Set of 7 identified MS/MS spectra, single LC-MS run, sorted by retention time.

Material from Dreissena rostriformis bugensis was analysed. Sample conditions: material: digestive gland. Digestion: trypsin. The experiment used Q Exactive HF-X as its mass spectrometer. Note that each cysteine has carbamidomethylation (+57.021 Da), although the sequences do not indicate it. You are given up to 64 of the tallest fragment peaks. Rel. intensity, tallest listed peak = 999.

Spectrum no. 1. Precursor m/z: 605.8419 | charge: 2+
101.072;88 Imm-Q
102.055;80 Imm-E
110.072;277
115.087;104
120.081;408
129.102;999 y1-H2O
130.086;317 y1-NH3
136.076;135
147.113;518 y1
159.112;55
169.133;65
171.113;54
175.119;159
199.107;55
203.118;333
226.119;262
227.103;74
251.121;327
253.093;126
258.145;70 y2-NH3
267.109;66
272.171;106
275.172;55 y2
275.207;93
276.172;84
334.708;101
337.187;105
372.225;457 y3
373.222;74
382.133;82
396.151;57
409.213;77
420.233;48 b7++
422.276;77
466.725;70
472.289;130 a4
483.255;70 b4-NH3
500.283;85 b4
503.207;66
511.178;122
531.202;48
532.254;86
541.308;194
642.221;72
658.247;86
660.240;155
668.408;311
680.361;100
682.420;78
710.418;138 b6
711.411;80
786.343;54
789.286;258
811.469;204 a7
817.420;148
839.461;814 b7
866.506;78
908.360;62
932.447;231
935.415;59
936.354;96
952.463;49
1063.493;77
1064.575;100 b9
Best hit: IRETPLEPQK
Posterior probability: 99%

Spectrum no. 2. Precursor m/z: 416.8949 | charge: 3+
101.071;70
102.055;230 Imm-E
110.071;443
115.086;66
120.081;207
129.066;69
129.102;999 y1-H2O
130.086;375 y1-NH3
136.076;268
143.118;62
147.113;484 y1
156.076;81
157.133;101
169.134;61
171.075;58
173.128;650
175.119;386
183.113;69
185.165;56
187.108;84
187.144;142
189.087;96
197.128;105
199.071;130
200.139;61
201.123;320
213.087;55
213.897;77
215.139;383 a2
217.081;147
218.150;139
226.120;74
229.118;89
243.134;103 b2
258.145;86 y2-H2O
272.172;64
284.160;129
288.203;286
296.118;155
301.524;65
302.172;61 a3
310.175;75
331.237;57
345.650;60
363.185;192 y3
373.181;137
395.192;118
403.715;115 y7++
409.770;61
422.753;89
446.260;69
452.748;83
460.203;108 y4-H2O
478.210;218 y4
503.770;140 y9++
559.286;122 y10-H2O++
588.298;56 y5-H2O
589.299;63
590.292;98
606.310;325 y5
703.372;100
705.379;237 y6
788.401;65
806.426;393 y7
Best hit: LESLTVKDSEK
Posterior probability: 99%

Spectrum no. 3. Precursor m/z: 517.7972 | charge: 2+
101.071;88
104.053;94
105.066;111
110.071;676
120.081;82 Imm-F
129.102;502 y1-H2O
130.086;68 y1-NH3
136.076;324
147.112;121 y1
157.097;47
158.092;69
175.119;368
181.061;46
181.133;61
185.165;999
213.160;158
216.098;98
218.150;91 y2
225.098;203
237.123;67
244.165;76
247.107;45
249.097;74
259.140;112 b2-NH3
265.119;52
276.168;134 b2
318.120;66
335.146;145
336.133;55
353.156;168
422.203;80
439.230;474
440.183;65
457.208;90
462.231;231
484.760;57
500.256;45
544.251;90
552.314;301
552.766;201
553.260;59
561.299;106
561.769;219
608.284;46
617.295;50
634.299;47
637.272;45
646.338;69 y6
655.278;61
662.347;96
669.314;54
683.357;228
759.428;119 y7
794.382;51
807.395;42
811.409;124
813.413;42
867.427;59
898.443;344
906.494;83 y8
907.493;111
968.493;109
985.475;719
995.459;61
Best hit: KFLAEVEAK
Posterior probability: 90%

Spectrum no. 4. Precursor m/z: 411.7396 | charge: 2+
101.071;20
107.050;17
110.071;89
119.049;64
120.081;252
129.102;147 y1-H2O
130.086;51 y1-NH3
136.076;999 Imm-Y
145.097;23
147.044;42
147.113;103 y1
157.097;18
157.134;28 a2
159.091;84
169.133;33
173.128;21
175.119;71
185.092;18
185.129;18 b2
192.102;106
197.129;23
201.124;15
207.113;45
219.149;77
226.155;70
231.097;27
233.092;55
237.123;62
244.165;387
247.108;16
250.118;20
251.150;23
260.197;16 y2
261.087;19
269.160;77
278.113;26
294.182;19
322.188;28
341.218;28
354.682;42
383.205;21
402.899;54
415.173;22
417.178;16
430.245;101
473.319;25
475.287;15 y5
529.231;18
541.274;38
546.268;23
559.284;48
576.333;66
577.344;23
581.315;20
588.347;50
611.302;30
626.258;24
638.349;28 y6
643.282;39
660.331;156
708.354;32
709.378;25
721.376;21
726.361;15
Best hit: LAYSAGLK
Posterior probability: 95%

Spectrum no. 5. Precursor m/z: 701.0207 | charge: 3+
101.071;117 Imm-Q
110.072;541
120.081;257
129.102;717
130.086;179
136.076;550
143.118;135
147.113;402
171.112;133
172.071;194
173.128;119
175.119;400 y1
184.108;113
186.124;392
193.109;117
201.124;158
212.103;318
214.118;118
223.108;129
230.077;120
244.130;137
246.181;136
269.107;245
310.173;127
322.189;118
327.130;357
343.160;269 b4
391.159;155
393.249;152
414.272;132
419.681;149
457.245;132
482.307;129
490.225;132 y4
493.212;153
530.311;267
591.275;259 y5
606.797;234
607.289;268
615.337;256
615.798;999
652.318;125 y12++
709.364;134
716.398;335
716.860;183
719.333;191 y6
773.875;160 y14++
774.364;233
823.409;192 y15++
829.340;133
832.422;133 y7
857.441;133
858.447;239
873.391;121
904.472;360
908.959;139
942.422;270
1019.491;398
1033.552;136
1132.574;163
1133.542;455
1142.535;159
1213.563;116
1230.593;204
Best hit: GDLGIVDKGGKNDLQTEADR
Posterior probability: 90%
Probable second peptide in the scan: GNPNDGMSVHFVK, 2+, precursor 701.33. Ions: y1 147.113, b2 172.071, y2 246.181, y3 393.249, y4 530.311, y8 904.472, y10 1133.542, y11 1230.593

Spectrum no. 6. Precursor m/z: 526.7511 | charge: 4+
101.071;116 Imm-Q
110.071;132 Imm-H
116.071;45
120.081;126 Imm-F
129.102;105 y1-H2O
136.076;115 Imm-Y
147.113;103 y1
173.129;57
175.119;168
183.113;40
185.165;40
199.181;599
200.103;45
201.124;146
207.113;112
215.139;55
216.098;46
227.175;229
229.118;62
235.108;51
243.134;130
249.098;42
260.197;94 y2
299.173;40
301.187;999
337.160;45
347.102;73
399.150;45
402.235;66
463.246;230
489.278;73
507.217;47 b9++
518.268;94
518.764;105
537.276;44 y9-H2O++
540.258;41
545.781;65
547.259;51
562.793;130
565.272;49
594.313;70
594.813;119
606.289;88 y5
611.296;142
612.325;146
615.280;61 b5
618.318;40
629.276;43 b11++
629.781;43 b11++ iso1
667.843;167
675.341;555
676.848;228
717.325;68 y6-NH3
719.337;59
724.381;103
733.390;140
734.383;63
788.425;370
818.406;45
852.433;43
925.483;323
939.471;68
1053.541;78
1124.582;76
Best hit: YDAHKPGEDPFLQCADIK
Posterior probability: 90%

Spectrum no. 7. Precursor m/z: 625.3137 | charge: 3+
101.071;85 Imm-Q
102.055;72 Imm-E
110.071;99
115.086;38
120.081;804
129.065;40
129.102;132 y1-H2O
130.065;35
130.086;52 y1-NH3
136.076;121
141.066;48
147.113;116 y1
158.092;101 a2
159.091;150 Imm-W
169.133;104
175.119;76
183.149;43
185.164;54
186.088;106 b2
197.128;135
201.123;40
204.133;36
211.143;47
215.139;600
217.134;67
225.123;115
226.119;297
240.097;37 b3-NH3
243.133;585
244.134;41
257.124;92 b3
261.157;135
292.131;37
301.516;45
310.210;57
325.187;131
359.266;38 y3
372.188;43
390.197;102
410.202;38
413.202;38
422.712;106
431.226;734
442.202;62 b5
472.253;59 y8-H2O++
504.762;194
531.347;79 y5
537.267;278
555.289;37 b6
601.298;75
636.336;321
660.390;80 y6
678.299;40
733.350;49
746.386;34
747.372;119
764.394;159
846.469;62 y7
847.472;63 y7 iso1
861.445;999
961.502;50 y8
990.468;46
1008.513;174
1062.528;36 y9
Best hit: NAAGQLEQTDWETALVK
Posterior probability: 90%
Probable second peptide in the scan: ELFPQVFEGGK, 2+, precursor 625.82. Ions: y2 204.133, b2 243.133, y3 261.157, y4 390.197, y5 537.267, y6 636.336, y7 764.394, b7 861.445, y9 1008.513